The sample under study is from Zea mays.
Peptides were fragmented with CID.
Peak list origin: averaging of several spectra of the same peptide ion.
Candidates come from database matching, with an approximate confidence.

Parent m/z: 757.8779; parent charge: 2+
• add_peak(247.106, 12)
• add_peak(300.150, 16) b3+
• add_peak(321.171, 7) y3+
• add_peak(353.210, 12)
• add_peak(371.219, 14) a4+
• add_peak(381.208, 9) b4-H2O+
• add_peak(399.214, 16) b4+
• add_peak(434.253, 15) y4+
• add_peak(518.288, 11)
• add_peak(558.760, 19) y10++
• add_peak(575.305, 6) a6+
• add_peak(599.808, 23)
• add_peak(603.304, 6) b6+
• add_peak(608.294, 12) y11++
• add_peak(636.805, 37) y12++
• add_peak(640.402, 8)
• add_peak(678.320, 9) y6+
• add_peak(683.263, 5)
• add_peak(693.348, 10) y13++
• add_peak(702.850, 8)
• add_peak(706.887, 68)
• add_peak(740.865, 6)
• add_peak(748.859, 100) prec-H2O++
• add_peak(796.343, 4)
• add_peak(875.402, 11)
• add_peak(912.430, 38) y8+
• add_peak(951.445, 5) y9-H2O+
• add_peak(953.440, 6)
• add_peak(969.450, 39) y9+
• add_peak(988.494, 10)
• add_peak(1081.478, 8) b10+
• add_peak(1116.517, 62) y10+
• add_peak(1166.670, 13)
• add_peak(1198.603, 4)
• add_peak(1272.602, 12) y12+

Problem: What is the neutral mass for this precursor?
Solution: The value is 1513.741 Da, the product of (m/z − 1.00728) and 2.

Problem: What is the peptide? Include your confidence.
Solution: EIGVFGPHEDISSK
Certainty: 99%
Next best: none